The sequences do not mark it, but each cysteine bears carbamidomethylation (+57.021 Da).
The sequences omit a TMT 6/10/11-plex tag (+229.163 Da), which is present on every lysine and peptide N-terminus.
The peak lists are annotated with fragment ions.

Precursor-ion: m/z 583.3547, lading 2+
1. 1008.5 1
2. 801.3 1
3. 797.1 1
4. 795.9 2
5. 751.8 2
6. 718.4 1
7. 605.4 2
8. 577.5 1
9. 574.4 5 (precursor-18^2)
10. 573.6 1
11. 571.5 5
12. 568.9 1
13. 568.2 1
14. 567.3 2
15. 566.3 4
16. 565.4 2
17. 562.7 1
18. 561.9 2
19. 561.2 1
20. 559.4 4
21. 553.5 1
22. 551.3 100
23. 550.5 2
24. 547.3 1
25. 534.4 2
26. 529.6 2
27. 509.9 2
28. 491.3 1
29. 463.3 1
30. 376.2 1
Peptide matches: {"AM(+15.99)LAASK": "90%"}
Modified residues: oxidation on M2
Chemical formula: C45[13C]8H94N10[15N]2O14S
Precursor error: +0.5 ppm
Species: Homo sapiens
Measured neutral mass: 1164.695 Da
Order taken from the database: A1-K7

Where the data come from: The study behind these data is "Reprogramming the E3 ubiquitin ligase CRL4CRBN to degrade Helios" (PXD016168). Derived from Homo sapiens. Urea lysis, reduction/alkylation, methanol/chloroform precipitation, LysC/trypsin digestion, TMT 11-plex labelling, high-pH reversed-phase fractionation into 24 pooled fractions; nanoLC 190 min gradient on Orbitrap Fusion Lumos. Sample conditions: run type: fraction series; strain: Jurkat; material: cells; health: T-cell acute lymphoblastic leukemia cell line; time: 4 hours; tmt channels: vehicle (DMSO) x3, ALV1 1 µM, ALV2 1 µM; fraction: 5. Digestion enzyme: trypsin. Acquired on Orbitrap Fusion Lumos with CID. Fragments were measured at unit resolution, so match them within 0.5 m/z.